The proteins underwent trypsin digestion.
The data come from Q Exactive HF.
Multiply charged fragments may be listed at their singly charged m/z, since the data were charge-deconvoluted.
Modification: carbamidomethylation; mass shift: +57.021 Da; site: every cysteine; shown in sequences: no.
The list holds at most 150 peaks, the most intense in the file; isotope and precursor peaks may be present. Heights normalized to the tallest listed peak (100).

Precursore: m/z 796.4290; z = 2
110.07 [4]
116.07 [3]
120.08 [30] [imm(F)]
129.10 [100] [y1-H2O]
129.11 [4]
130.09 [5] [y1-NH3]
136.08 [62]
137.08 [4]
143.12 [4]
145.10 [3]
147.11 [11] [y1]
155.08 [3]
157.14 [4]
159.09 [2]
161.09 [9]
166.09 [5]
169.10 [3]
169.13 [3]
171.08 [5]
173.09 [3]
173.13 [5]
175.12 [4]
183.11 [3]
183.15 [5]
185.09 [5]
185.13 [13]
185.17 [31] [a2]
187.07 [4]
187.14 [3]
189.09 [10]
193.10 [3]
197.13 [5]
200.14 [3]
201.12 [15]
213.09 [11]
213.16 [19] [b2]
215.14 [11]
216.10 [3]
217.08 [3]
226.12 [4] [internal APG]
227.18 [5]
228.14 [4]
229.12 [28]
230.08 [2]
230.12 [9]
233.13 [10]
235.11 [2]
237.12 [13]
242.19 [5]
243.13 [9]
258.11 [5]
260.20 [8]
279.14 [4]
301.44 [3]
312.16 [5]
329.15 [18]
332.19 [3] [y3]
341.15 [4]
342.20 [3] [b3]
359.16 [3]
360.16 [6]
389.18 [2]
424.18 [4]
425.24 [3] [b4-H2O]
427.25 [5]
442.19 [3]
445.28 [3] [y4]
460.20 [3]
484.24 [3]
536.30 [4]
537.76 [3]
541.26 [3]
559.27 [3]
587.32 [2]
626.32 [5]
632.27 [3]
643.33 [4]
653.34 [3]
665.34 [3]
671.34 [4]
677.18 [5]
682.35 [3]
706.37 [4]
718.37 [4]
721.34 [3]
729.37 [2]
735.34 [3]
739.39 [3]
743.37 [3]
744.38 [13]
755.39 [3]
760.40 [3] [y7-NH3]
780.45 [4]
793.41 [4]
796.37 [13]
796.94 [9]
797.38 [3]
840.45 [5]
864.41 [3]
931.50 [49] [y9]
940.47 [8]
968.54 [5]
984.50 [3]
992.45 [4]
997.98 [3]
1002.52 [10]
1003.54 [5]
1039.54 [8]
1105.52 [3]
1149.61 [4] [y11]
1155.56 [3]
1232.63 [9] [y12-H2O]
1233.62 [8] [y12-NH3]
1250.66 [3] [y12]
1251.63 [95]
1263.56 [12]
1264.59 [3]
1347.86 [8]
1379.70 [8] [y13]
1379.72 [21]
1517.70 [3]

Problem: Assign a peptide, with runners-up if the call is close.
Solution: {"LVETFAPGFGQLANK": 0.99}

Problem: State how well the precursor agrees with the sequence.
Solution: Calculated m/z 796.4276 implies an error of +1.8 ppm.

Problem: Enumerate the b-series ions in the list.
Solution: b2 and b3.